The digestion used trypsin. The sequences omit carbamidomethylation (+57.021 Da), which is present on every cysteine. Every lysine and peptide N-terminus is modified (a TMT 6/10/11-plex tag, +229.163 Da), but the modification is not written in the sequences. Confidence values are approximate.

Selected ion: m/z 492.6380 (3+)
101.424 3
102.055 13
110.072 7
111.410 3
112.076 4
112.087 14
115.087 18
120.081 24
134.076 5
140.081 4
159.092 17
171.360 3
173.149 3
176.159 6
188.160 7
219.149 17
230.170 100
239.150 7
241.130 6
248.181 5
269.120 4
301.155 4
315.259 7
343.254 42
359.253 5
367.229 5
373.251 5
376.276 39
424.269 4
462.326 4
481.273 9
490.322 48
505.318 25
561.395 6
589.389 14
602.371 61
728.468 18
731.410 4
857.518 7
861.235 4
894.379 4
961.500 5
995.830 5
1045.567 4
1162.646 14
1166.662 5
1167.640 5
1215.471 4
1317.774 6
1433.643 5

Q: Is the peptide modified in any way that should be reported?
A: Modifications to report: none.

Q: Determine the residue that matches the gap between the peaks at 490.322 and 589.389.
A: The separation is 99.067, consistent with valine (V) at residue mass 99.068.

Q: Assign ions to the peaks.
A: intact tag at 230.17, y3 at 602.37, b2 at 490.32, b1 at 343.25, y1 at 376.28, y2 at 505.32, imm(F) at 120.08, b4-NH3 at 728.47, b3 at 589.39, imm(R-NH3) at 112.09, imm(E) at 102.06, a1 at 315.26, a3 at 561.40, b4^2+ at 373.25, y1-NH3 at 359.25, y4 at 731.41, a2 at 462.33

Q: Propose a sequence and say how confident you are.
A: LFVREPEK - high

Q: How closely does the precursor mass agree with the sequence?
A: The error is +0.6 ppm relative to the theoretical m/z of 492.6377.

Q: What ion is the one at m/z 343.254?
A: m/z 343.254 is labelled b1, which refers to the first residue (L), charge 1+.